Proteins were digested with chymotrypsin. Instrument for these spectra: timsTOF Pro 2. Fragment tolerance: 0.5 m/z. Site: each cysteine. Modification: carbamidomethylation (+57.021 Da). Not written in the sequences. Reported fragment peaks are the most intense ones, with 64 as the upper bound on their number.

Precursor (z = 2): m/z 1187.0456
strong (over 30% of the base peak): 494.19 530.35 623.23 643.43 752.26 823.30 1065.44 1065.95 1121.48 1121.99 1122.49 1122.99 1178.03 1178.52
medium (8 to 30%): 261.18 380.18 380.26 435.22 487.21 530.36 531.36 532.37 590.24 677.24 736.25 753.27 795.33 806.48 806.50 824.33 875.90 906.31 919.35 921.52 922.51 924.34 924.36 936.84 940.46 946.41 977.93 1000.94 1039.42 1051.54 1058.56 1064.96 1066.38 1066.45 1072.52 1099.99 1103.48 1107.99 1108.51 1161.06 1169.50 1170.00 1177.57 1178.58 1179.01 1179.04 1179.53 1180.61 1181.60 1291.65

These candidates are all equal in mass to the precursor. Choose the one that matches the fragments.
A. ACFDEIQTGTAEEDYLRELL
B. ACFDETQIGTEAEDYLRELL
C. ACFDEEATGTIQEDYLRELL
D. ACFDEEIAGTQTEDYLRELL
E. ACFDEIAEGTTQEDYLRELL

Best fit: C

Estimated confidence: high
Annotation: 1121.99 -> b19^2+, 752.26 -> b6, 643.43 -> y5, 1178.03 -> prec-18^2+, 823.30 -> b7, 494.19 -> b4, 530.35 -> y4, 623.23 -> b5, 753.27 -> b6 13C, 924.34 -> b8, 806.50 -> y6, 906.31 -> b8-18, 921.52 -> y7, 1178.58 -> y9, 824.33 -> b7 13C, 940.46 -> y16^2+, 1291.65 -> y10, 795.33 -> a7